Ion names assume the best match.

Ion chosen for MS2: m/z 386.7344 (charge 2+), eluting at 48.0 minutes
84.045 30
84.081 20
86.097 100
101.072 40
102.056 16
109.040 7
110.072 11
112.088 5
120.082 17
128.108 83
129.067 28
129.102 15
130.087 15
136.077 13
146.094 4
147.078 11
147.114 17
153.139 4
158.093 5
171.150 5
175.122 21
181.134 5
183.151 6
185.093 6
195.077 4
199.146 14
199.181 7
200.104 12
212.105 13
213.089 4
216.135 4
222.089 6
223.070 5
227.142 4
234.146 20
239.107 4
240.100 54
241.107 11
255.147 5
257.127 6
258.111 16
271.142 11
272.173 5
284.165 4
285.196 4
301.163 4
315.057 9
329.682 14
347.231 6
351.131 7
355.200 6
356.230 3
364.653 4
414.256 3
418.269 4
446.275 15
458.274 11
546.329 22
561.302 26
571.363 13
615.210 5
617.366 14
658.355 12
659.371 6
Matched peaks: 147.114 = y1+, 234.146 = y2+, 347.231 = y3+, 418.269 = y4+, 546.329 = y6+, 617.366 = y7+, 227.142 = b2+, 284.165 = b3+, 355.200 = b4+, 129.102 = y1-H2O+, 130.087 = y1-NH3+, 216.135 = y2-H2O+, 128.108 = a1+, 199.146 = a2+, 200.104 = int AGA, 271.142 = int AGAA, 84.081 = immonium K-NH3, 86.097 = immonium L/I
Proposed peptide: (+42.01)-LAGAAISK
Posterior probability: 0.90
Mods: acetylation on the N-terminus
Formula: C34H61N9O11
Monoisotopic mass: 771.4491 Da
Share of listed intensity explained: 42%
Cleavages seen: 7 of 7
Protein match: B3/B4 tRNA-binding domain-containing protein (A0A8R1WIQ6)
Position in protein: 20-27
Precursor neutral mass: 771.454 Da

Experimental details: This sample is of Bombyx mori origin. The sample: material: whole animal; time: egg, freshly laid (white); stage: egg. The enzyme used for digestion was trypsin. Precursors were fragmented using HCD; instrument: Orbitrap Exploris 480.